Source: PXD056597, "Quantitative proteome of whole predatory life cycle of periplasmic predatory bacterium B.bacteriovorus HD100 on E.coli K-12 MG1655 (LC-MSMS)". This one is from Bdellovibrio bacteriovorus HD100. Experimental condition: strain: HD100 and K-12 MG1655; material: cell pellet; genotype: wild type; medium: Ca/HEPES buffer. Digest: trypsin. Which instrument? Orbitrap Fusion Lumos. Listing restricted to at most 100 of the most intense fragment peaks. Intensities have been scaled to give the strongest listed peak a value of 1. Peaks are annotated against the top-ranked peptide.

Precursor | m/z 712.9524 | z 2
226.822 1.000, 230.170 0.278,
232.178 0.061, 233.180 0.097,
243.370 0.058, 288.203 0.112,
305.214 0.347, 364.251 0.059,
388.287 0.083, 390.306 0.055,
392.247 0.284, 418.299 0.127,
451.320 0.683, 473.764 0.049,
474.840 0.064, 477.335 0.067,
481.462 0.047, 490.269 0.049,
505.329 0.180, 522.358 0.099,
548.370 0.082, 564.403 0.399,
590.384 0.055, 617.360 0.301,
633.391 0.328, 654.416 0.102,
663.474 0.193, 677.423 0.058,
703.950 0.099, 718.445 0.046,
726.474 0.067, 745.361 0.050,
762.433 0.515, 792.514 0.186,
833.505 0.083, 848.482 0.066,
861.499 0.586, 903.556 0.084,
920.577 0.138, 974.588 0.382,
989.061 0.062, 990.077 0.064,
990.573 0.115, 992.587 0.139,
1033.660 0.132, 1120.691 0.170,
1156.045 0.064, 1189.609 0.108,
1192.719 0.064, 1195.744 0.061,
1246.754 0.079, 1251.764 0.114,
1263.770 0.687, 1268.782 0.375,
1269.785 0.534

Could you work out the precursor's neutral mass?
From (m/z − 1.00728) × 2 we get 1423.890 Da.

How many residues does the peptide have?
Peptide length = 7 residues.

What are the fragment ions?
451.320 [y1] | 564.403 [y2] | 663.474 [y3] | 792.514 [y4] | 920.577 [y5] | 1033.660 [y6] | 392.247 [b1] | 505.329 [b2] | 633.391 [b3] | 762.433 [b4] | 861.499 [b5] | 974.588 [b6] | 903.556 [y5-NH3] | 364.251 [a1] | 477.335 [a2] | 833.505 [a5] | 703.950 [p-H2O++] | 305.214 [tag ion]

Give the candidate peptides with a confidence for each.
(+304.21)-SLQEVLK(+304.21)
Confidence in the match: secure

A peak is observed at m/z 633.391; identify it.
It is b3 at m/z 633.391: the first 3 residues (SLQ), charge 1+.

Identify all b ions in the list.
b1, b2, b3, b4, b5 and b6.